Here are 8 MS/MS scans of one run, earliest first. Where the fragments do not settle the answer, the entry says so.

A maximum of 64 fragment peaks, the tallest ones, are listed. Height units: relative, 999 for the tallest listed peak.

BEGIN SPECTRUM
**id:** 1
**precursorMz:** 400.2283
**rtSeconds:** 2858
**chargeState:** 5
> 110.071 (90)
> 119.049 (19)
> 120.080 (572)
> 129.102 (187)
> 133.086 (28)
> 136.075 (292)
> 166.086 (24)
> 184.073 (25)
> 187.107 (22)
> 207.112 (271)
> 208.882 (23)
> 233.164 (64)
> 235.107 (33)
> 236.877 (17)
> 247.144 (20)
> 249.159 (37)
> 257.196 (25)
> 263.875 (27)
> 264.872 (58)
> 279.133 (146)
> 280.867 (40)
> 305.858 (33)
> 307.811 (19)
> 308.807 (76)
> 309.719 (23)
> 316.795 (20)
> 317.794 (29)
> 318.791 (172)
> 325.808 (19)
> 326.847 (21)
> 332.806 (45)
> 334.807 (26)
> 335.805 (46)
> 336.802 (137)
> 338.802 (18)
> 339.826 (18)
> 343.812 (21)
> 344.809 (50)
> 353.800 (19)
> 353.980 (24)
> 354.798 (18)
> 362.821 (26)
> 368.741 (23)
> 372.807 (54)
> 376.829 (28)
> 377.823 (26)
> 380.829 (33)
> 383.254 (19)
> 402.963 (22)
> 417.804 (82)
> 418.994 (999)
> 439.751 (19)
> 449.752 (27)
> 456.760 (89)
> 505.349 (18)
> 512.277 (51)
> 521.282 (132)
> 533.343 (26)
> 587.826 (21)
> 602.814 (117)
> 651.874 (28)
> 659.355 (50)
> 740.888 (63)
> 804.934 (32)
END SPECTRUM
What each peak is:
Imm-F 120.08
Imm-Y 136.08
y2 279.13
y8++ 521.28
y9++ 602.81
Imm-H 110.07
y7++ 456.76
a2 233.16
y11++ 740.89
y8-H2O++ 512.28
y10++ 659.36
y12++ 804.93
internal-LKKY 533.34
Matches:
- FLKKYLYEIARRHPY (99%)
Theoretical neutral mass: 1996.1047 Da | Error: +0.2 ppm | Protein: Albumin (ALB, P02768) | Neutral mass: 1996.105 Da

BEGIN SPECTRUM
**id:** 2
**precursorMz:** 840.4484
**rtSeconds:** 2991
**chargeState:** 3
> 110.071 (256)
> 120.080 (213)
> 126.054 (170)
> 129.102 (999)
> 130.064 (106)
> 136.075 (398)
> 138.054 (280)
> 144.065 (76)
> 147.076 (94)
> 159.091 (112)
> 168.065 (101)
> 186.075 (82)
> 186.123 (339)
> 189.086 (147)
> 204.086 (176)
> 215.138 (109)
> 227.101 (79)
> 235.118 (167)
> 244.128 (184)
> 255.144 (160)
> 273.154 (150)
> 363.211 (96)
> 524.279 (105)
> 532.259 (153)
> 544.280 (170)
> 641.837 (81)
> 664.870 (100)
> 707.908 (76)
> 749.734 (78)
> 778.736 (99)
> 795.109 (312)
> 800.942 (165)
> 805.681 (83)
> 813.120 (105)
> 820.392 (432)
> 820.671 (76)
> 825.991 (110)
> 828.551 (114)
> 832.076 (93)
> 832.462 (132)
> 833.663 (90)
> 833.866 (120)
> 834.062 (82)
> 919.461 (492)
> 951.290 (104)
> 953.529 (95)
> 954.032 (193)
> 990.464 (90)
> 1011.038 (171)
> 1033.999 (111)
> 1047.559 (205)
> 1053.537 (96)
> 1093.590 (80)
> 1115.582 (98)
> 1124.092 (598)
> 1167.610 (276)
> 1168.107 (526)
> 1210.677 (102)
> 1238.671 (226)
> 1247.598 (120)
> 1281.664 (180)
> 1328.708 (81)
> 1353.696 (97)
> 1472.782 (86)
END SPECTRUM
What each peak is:
y19++ 1124.09
y20++ isotope 1168.11
y8 919.46
y7 820.39
b2 186.12
y20++ 1167.61
Imm-H 110.07
b11 1238.67
Imm-F 120.08
y9 1047.56
y16++ isotope 954.03
y11 1281.66
y17++ 1011.04
y5 544.28
internal-PH 235.12
b14++ 800.94
b3-H2O 255.14
b3 273.15
y14++ 832.46
y9++ 524.28
a11 1210.68
y20+++ 778.74
y19-NH3++ 1115.58
internal-PHK 363.21
y16++ 953.53
b13 1472.78
internal-PE 227.10
y19+++ 749.73
Matches:
- GKSPEDLERLLPHKVFEGNRPT (90%)
Theoretical neutral mass: 2518.3292 Da | Error: -2.3 ppm | Protein: Glucose-6-phosphate isomerase (GPI, P06744) | Neutral mass: 2518.323 Da

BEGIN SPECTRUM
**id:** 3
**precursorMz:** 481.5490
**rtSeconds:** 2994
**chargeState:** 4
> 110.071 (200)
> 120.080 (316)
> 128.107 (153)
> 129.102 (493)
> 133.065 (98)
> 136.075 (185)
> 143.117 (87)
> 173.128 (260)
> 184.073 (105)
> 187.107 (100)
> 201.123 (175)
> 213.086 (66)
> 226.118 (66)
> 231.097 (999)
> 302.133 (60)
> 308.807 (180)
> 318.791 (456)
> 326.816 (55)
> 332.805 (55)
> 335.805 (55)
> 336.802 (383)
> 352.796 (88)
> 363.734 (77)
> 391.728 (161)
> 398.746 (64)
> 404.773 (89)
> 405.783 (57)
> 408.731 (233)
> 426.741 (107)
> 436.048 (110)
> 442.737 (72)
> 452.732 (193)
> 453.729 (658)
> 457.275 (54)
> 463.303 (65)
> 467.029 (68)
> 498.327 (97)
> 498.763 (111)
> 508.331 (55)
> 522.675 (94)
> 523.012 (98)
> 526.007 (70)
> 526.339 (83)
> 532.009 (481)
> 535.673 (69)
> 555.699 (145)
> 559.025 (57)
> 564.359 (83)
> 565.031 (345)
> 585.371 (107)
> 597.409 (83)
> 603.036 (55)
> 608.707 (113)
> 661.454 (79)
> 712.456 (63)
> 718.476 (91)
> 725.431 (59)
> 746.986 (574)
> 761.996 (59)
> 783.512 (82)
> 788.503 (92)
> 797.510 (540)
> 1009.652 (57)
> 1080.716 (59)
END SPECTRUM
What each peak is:
y2 231.10
b16+++ 565.03
a2 173.13
b2 201.12
y17+++ 608.71
b9++ 498.33
b7++ 363.73
y2-H2O 213.09
y13++ 712.46
y3 302.13
Matches:
- VTGNKILRILKSKGLAPD (90%)
Theoretical neutral mass: 1922.1677 Da | Error: -0.4 ppm | Protein: Small ribosomal subunit protein uS15 (RPS13, P62277) | Neutral mass: 1922.167 Da

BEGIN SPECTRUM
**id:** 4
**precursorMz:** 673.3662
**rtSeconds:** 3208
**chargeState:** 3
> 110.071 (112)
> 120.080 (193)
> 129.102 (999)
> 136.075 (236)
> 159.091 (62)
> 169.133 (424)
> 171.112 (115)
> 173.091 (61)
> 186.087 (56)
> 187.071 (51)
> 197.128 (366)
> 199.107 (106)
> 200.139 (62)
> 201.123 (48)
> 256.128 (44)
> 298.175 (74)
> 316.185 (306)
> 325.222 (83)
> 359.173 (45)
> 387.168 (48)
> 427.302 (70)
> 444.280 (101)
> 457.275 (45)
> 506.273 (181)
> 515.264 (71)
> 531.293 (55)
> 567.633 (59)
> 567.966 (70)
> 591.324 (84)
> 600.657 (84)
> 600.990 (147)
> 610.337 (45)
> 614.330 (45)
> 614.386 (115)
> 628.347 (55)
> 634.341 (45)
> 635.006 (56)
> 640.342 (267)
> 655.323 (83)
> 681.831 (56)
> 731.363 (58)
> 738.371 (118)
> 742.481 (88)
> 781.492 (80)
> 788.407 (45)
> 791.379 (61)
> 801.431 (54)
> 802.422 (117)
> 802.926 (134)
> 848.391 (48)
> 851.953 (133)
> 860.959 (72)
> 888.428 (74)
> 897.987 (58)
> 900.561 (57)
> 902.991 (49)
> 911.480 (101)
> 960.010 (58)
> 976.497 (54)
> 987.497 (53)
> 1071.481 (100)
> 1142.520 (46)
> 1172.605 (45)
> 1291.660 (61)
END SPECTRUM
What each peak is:
a2 169.13
b2 197.13
y3 316.19
y18+++ 640.34
b16++ 851.95
y6 614.39
y4 444.28
y17++ 911.48
y7 742.48
internal-KPV 325.22
b3 298.18
y16++ 860.96
internal-PTGMK 515.26
internal-KGIK 427.30
y12 1291.66
y18++ 960.01
b14++ 731.36
internal-PTGMKI 628.35
b9 987.50
internal-PTGM 387.17
y2-H2O 201.12
b6 614.33
internal-PTG 256.13
Matches:
- VPTGMKIMEMSAKGIKPVT (99%)
Theoretical neutral mass: 2017.0774 Da | Error: -0.3 ppm | Protein: 4-trimethylaminobutyraldehyde dehydrogenase (ALDH9A1, P49189) | Neutral mass: 2017.077 Da

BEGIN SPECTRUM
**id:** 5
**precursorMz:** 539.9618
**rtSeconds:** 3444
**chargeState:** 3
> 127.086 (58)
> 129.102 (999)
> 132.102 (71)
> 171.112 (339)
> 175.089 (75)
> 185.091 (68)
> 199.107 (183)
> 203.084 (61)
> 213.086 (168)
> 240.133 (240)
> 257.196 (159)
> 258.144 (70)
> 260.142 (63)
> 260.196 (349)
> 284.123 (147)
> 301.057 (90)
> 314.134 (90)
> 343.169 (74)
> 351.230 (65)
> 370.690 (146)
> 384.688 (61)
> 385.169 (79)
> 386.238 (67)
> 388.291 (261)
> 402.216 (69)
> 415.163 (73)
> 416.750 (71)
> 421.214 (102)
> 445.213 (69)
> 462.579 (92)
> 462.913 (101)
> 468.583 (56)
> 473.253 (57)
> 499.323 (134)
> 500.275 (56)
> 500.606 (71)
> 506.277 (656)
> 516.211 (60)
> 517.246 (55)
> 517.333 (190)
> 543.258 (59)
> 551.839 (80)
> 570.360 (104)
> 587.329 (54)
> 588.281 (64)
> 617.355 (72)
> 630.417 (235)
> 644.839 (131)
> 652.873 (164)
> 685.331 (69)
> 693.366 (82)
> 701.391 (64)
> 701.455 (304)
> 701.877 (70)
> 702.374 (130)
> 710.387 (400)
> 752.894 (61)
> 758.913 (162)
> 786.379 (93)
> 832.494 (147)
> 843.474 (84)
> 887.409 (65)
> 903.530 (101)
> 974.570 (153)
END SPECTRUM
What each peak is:
y14+++ 506.28
y13++ 710.39
y2 260.20
a2 171.11
y6 701.46
y3 388.29
internal-EK-H2O 240.13
y5 630.42
y4 517.33
b2 199.11
internal-PD 213.09
y12++ 652.87
y14++ 758.91
internal-KK 257.20
y9 974.57
internal-PDA 284.12
y7 832.49
y4-H2O 499.32
y8 903.53
b8 786.38
b3 314.13
y10++ 551.84
b4 385.17
internal-AM-CO 175.09
internal-PDAM 415.16
y11++ 617.36
y7++ 416.75
y1 132.10
y13-NH3++ 701.88
internal-EK 258.14
internal-AMKA 402.22
internal-MALE 445.21
internal-PD-CO 185.09
internal-EKK 386.24
y6++ 351.23
internal-MK 260.14
internal-AM 203.08
b8-H2O++ 384.69
b5 516.21
internal-PDAMK 543.26
Matches:
- TPDAMKAAMALEKKL (99%)
Theoretical neutral mass: 1616.8630 Da | Error: +0.4 ppm | Protein: Ferritin light chain (FTL, P02792) | Neutral mass: 1616.864 Da

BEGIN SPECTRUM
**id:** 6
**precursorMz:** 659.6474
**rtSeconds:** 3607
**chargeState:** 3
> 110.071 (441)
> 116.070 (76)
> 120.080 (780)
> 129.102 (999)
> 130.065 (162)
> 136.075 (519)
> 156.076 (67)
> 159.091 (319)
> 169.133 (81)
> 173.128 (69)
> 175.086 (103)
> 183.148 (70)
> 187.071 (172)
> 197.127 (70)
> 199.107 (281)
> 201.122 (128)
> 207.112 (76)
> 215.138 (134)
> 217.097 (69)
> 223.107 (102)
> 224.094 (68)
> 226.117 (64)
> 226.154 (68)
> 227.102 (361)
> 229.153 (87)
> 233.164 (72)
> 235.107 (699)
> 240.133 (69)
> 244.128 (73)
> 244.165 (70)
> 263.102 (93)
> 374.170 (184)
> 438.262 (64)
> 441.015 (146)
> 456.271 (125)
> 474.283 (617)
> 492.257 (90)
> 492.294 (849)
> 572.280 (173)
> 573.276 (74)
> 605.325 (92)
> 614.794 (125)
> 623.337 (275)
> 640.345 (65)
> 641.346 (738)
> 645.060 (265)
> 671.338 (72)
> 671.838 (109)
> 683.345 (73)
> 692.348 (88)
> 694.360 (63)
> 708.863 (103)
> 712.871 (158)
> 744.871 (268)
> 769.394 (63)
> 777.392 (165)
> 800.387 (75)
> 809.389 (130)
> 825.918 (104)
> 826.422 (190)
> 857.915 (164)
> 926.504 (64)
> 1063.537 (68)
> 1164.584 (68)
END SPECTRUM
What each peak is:
Imm-F 120.08
a2 235.11
y12++ 744.87
y14-CH4SO++ isotope 826.42
y14+++ 572.28
y13-CH4SO++ 777.39
y14++ 857.92
y12-CH4SO++ 712.87
y13++ 809.39
y10++ 614.79
y11++ isotope 671.84
y14-CH4SO++ 825.92
b2 263.10
y13-H2O++ 800.39
y11++ 671.34
y9-CH4SO 1063.54
y10-CH4SO 1164.58
Matches:
- DFPEFLTM(+15.99)MARKMKDT (40%)
- DFPEFLTMM(+15.99)ARKMKDT (25%)
- DFPEFLTMMARKM(+15.99)KDT (25%)
Protein: Calmodulin-1 (CALM1, P0DP23) | Neutral mass: 1975.920 Da

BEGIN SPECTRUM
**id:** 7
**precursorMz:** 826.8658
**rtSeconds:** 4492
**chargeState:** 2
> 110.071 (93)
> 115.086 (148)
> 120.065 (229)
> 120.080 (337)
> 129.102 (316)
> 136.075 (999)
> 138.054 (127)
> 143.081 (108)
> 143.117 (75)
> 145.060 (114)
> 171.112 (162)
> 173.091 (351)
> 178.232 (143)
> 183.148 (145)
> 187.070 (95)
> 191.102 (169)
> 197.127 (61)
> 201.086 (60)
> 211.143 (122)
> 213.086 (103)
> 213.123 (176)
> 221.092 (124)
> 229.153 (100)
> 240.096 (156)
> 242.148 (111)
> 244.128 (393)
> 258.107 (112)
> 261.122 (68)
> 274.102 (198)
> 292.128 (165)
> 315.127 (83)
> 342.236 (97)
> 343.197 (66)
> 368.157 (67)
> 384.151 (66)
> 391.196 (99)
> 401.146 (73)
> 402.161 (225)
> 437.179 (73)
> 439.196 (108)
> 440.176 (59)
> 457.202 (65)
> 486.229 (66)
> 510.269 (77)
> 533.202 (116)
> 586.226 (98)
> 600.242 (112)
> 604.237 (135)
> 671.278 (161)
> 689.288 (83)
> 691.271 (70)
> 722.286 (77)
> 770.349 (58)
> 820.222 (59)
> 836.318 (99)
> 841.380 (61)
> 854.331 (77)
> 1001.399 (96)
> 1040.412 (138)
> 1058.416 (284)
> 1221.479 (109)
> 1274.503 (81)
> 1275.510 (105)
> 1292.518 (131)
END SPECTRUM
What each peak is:
Imm-Y 136.08
y3-H2O 244.13
y2-H2O 173.09
Imm-F 120.08
b10 1058.42
y1 120.07
b4 402.16
b3 274.10
y2 191.10
internal-GYA 292.13
internal-AV 171.11
internal-EQ-H2O 240.10
internal-AA-CO 115.09
b10-H2O 1040.41
b6 604.24
b12 1292.52
internal-GY 221.09
b5 533.20
b2 145.06
internal-EQ 258.11
internal-AVA 242.15
b11 1221.48
internal-FGYA 439.20
internal-AA 143.08
b12-H2O isotope 1275.51
internal-GYAV 391.20
b8-H2O 836.32
b6-H2O 586.23
b9 1001.40
internal-GE 187.07
internal-GEQ 315.13
b12-H2O 1274.50
b8 854.33
internal-AV-CO 143.12
b7 691.27
internal-YFG 368.16
y4-H2O 343.20
b4-H2O 384.15
Matches:
- SGEQMASYFGYAVAAT (99%)
Theoretical neutral mass: 1651.7188 Da | Error: -1.1 ppm | Protein: Integrin alpha-5 (ITGA5, P08648) | Neutral mass: 1651.717 Da

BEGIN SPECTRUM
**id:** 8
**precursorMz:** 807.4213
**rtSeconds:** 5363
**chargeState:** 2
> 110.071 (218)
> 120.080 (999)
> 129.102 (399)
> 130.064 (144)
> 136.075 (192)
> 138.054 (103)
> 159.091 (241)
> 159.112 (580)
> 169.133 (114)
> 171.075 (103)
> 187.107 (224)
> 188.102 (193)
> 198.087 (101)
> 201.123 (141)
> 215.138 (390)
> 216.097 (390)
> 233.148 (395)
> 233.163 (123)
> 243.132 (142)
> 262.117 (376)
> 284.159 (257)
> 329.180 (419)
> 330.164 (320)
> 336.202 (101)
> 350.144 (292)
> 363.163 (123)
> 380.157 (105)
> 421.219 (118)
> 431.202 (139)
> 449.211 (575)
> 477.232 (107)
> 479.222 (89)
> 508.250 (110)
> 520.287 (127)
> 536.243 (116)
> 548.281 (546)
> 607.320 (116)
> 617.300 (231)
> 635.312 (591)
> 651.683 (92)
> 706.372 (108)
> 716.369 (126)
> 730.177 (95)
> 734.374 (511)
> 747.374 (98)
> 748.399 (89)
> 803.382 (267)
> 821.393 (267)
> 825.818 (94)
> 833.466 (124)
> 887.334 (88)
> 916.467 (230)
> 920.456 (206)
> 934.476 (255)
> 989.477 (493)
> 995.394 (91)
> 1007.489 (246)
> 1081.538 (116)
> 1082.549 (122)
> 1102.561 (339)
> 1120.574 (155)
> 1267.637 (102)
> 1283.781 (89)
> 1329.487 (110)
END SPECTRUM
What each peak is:
Imm-F 120.08
b6 635.31
a2 159.11
internal-VPDH 449.21
internal-PDHVV 548.28
b7 734.37
b9-H2O 989.48
y3-H2O 329.18
y2 233.15
y2-H2O 215.14
internal-NT 216.10
internal-FN 262.12
b10-H2O 1102.56
y3-NH3 330.16
internal-PDH 350.14
b3 284.16
b9 1007.49
Imm-W 159.09
b6-H2O 617.30
b2 187.11
Imm-H 110.07
b8 920.46
internal-NT-CO 188.10
b10 1120.57
internal-SL 201.12
b7-H2O 716.37
internal-FNT 363.16
b5 536.24
a6 607.32
a5 508.25
y4-NH3 477.23
b11 1267.64
internal-NT-H2O 198.09
internal-HVV 336.20
Matches:
- SVPDHVVWSLFNTL (99%)
Theoretical neutral mass: 1612.8249 Da | Error: +1.9 ppm | Neutral mass: 1612.828 Da

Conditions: Derived from Homo sapiens. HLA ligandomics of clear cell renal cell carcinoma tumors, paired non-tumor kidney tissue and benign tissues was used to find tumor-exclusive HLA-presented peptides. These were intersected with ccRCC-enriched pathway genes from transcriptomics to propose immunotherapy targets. Recorded for this sample: material: tumor tissue; clinical group: clear cell renal cell carcinoma; extract: HLA class II peptides (Tü39 and L243 immunoprecipitation). Prep note: protease digestion skipped. Instrument = LTQ Orbitrap; fragmentation = HCD.